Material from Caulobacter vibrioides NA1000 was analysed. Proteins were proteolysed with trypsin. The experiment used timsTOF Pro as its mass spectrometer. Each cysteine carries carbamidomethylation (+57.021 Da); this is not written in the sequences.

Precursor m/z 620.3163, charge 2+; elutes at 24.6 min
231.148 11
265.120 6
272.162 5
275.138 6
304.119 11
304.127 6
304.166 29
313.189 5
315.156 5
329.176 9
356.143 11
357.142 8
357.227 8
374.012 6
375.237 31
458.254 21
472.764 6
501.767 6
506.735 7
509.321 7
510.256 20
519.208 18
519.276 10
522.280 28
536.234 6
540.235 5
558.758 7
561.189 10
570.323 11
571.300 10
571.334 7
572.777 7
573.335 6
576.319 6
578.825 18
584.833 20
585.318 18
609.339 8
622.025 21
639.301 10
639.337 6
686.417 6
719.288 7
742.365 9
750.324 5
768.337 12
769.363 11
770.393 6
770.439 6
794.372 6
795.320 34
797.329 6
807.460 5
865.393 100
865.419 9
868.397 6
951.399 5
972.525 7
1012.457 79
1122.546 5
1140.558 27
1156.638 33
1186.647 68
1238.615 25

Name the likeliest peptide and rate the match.
VKFPEEYQ[Deamidated]AK [probable, 95%]

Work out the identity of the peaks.
| m/z | ion |
|---|---|
| 510.26 | y4 |
| 639.30 | y5 |
| 768.34 | y6 |
| 865.39 | y7 |
| 1012.46 | y8 |
| 506.74 | y8++ |
| 1140.56 | y9 |
| 375.24 | b3 |
| 750.32 | y6-H2O |
| 1122.55 | y9-H2O |
| 357.23 | b3-H2O |
| 356.14 | internal-PEE |
| 519.21 | internal-PEEY |
| 719.29 | internal-PEEYQ[Deamidated]A |

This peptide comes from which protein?
Trigger factor (tig, B8GX17), residues 223 to 232.

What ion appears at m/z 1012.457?
That's y8 at m/z 1012.457, in other words the last 8 residues (FPEEYQAK), charge 1+.